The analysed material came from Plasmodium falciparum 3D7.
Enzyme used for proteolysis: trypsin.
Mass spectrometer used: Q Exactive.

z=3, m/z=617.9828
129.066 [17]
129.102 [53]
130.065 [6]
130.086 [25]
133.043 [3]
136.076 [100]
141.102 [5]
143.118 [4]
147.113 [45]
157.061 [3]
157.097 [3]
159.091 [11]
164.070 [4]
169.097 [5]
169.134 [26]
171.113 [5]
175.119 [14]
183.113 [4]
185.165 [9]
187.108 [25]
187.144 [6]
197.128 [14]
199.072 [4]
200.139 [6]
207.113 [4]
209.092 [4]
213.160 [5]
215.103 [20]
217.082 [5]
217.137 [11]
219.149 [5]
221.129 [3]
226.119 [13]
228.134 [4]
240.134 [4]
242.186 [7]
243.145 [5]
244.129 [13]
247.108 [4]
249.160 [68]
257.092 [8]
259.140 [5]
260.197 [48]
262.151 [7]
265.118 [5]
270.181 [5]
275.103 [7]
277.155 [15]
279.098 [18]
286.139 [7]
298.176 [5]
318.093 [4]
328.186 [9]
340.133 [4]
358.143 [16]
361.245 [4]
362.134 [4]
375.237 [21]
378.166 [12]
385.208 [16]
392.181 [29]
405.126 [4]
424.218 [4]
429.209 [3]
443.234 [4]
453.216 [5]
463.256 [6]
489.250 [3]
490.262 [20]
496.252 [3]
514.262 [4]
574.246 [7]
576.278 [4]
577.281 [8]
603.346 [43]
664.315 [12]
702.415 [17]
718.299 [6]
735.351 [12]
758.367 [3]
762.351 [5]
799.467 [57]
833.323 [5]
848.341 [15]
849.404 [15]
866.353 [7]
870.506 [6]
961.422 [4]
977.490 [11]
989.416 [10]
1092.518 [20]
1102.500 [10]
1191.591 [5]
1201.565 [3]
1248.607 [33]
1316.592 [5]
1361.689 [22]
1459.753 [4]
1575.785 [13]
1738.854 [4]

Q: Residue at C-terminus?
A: Lysine, written K.

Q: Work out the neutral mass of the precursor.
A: 1850.927 Da [(m/z − 1.00728) × 3].

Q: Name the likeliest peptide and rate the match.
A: LYDVLGVDKNASSDDIK
Confidence: firm, 99%

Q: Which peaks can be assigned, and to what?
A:
129.102,y1-H2O
130.086,y1-NH3
136.076,Imm-Y
147.113,y1
242.186,y2-H2O
249.160,a2
260.197,y2
270.181,int. VLG
277.155,b2
318.093,int. SDD
328.186,int. DVL
378.166,int. YDV
385.208,int. DVLG
392.181,b3
405.126,int. SSDD
429.209,int. DKNA
489.250,y9^2+
577.281,y5
664.315,y6
735.351,y7
977.490,y9
1092.518,y10
1191.591,y11
1248.607,y12
1361.689,y13
1575.785,y15
1738.854,y16

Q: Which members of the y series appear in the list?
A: y1, y2, y5, y6, y7, y9, y10, y11, y12, y13, y15 and y16.

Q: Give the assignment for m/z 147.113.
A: m/z 147.113 corresponds to y1, i.e. the last residue (K), charge 1+.

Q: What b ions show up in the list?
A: b2 and b3.